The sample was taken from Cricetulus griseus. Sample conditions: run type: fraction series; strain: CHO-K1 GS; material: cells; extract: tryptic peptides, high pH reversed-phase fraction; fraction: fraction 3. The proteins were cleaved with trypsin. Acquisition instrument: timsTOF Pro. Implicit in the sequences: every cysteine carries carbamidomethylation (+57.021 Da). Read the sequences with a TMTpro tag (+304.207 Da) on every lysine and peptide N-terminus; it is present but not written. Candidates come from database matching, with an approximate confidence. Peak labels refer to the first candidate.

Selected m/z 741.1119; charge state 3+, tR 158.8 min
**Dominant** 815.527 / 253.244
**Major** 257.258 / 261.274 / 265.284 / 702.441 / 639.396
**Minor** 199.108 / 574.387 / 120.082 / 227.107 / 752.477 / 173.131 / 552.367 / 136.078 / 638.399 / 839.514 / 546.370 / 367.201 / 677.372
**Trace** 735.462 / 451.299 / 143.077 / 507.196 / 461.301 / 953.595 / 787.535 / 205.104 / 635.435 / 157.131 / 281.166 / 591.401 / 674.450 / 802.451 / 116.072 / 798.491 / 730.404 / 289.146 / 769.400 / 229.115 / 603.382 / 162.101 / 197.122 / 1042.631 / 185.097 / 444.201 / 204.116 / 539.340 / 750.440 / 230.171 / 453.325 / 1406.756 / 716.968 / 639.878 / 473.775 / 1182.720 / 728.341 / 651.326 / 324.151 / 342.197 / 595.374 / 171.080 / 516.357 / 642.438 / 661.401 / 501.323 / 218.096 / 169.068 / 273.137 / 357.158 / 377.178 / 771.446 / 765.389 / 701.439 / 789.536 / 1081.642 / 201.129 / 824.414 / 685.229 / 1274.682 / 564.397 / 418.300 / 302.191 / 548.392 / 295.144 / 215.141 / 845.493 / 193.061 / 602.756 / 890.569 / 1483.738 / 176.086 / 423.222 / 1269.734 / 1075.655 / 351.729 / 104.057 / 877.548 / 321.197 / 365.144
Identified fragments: 552.367 y2 +TK, 639.396 y3 +S, 752.477 y4 +I, 839.514 y5 +S, 1081.642 y7 +EL, 461.301 b2 +VG, 574.387 b3 +I, 702.441 b4 +Q, 815.527 b5 +L, 1269.734 b9, 735.462 y4-NH3, 798.491 b5-NH3, 674.450 a4, 787.535 a5
Putative IDs:
- VGIQLPEVELSISTK: very high
PTMs: only the fixed ones
Formula: C88[13C]14H175N19[15N]4O30
Theoretical neutral mass: 2220.3226 Da
Intensity explained: 29%
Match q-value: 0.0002
Residues the ladder does not order: V1-G2, P6-V8, T14-K15